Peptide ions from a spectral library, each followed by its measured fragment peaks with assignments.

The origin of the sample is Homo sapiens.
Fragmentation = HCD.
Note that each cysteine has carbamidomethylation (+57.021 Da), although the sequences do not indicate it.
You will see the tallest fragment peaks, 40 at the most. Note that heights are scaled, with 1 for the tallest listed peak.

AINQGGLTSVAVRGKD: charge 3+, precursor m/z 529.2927
129.102 : 0.080,
132.076 : 0.177,
157.133 : 1.000 a2,
175.119 : 0.078,
185.128 : 0.241 b2,
226.082 : 0.192,
228.134 : 0.081 int. IN,
243.108 : 0.304 int. NQ,
299.170 : 0.082 b3,
311.171 : 0.068,
416.236 : 0.085 y8^2+,
456.239 : 0.112,
456.571 : 0.223,
466.760 : 0.234 y9^2+,
475.260 : 0.125 y4,
512.330 : 0.125,
521.306 : 0.143,
523.302 : 0.064 y10^2+,
551.812 : 0.127 y11^2+,
571.323 : 0.062 y12-18^2+,
574.329 : 0.160 y5,
580.323 : 0.470 y12^2+,
635.345 : 0.145 y13-18^2+,
635.842 : 0.225 y13-17^2+,
644.354 : 0.176 y13^2+,
645.366 : 0.553 y6,
649.343 : 0.107,
683.855 : 0.132,
684.353 : 0.153,
692.860 : 0.183 y14-17^2+,
698.439 : 0.064,
699.417 : 0.082,
701.374 : 0.560 y14^2+,
708.884 : 0.076,
744.434 : 0.216 y7,
799.476 : 0.082,
831.465 : 0.437 y8,
932.513 : 0.397 y9,
1102.620 : 0.099 y11,
1159.641 : 0.284 y12
Certainty: 0.99